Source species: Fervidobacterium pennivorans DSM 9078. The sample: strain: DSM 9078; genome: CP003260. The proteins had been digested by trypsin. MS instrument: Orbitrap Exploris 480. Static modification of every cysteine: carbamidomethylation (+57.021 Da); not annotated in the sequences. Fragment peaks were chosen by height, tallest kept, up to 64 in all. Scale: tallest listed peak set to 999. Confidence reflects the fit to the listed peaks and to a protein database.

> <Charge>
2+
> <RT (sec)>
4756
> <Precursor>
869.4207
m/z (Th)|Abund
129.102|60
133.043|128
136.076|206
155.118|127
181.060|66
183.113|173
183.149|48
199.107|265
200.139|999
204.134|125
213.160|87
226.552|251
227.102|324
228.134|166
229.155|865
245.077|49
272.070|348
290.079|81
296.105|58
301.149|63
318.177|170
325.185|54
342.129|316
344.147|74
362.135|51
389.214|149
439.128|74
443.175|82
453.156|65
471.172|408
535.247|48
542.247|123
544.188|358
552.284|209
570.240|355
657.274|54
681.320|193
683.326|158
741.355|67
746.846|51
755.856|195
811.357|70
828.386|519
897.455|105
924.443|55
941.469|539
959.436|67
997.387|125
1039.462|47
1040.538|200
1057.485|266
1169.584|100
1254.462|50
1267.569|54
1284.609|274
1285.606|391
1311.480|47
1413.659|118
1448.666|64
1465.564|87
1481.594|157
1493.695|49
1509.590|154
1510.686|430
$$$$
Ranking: {"NLPEDEVIFEYANGK": "99%"}
PTMs: none | Matched intensity: 58% | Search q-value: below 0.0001 | Protein match: Beta sliding clamp (Ferpe_1608, H9UDS4) | Position in protein: 82-96 | Taxon: Fervidobacterium pennivorans | Precursor neutral mass: 1736.827 Da | Order taken from the database: N1-L2, E10-Y11, G14-K15
Peak identities: 129.102 (y1-H2O), 136.076 (imm. Y), 199.107 (int(PE-CO)), 200.139 (a2), 204.134 (y2), 213.160 (int(VI)), 227.102 (int(PE)), 228.134 (b2), 245.077 (int(ED)), 301.149 (y3-NH3), 318.177 (y3), 325.185 (b3), 342.129 (int(PED)), 344.147 (int(DEV)), 389.214 (y4), 471.172 (int(PEDE)), 535.247 (y5-NH3), 570.240 (int(PEDEV)), 681.320 (y6), 683.326 (int(PEDEVI)), 746.846 (y13-H2O²⁺), 755.856 (y13²⁺), 811.357 (y7-NH3), 828.386 (y7), 924.443 (y8-NH3), 941.469 (y8), 1040.538 (y9), 1169.584 (y10), 1284.609 (y11), 1285.606 (y11 M+1), 1413.659 (y12)